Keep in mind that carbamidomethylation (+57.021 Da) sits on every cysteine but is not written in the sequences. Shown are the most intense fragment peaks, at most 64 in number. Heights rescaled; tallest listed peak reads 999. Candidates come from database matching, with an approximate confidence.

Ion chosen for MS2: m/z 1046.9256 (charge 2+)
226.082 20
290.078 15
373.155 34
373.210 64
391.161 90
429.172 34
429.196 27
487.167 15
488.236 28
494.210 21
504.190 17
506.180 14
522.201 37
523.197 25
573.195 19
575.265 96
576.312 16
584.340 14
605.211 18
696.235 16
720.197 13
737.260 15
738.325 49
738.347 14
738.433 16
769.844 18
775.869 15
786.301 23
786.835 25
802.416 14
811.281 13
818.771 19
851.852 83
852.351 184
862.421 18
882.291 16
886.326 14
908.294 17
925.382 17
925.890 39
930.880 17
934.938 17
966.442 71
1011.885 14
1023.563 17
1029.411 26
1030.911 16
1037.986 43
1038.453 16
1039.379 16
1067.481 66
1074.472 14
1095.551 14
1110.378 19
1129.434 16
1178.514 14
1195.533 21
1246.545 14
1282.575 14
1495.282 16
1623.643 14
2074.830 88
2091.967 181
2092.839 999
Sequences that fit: {"ENFMCESQTIDYSDPEK": "99%"}
PTMs: only the fixed ones; Molecular formula: C87H129N21O35S2; Monoisotopic mass: 2091.8401 Da; Explained intensity: 59%; Bonds covered: 11 of 16; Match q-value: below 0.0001; Observed mass: 2091.837 Da
Matched peaks: 226.082 = b2-H2O, 373.155 = b3-H2O, 373.210 = y3, 391.161 = b3, 488.236 = y4, 504.190 = b4-H2O, 522.201 = b4, 575.265 = y5, 738.325 = y6, 811.281 = b6, 851.852 = y14^2, 925.382 = y15^2, 966.442 = y8, 1067.481 = y9, 1110.378 = b9-NH3, 1178.514 = y10-NH3, 1195.533 = y10, 1282.575 = y11, 2092.839 = p

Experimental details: Enzyme used for proteolysis: trypsin. The peptides were measured on timsTOF Pro.